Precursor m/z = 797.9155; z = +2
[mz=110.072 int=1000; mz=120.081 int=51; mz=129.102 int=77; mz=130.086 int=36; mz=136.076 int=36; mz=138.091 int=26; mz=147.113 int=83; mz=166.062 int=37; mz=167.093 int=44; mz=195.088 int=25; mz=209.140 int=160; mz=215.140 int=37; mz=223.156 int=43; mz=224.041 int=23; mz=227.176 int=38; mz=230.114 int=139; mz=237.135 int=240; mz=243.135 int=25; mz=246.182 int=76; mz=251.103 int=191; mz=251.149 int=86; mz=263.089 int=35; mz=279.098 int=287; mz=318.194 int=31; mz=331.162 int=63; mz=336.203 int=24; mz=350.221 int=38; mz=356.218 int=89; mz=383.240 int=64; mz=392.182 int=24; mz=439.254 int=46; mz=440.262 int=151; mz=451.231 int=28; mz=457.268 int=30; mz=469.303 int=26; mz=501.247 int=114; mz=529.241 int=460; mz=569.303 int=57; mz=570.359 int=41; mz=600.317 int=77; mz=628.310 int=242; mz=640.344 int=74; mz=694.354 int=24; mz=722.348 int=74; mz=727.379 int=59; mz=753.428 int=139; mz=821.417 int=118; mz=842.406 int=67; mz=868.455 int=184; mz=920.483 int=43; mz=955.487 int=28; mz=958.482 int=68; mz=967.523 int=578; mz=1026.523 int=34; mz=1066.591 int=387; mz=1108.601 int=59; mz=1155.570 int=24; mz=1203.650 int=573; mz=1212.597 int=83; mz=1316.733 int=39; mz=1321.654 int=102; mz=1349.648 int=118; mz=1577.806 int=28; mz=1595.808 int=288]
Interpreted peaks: y1+ = 147.11, y2+ = 246.18, y3+ = 383.24, y4+ = 440.26, y5+ = 569.30, y6+ = 640.34, y7+ = 753.43, y8+ = 868.46, y9+ = 967.52, y10+ = 1066.59, y11+ = 1203.65, y12+ = 1316.73, b2+ = 279.10, b3+ = 392.18, b4+ = 529.24, b5+ = 628.31, b6+ = 727.38, b7+ = 842.41, b8+ = 955.49, b9+ = 1026.52, b10+ = 1155.57, b11+ = 1212.60, b12+ = 1349.65, y1-H2O+ = 129.10, y1-NH3+ = 130.09, a2+ = 251.10, a4+ = 501.25, a5+ = 600.32, a12+ = 1321.65, GH-CO internal = 167.09, GH internal = 195.09, HV-CO internal = 209.14, IH-CO internal = 223.16, HV internal = 237.14, IH internal = 251.15, HVV internal = 336.20, IHV internal = 350.22, HVVD internal = 451.23, imm(H) = 110.07, imm(Y) = 136.08
Shortlist:
  DYIHVVDLAEGHVK, probability 99%
Modifications: none
Molecular formula: C72H111N19O22
Calculated monoisotopic mass: 1593.8151 Da
Precursor error: +0.8 ppm
Share of listed intensity explained: 81%
Bond coverage: 12 of 13
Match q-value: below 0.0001
Measured neutral mass: 1593.816 Da
Residues whose order the peaks leave open: D1-Y2

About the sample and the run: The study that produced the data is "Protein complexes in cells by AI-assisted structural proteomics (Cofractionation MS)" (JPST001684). The sample was taken from Bacillus subtilis subsp. subtilis str. 168. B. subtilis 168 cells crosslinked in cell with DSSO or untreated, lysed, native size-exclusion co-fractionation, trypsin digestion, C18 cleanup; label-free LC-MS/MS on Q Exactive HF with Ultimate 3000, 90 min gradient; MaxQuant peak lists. Peptides were produced with trypsin as the protease.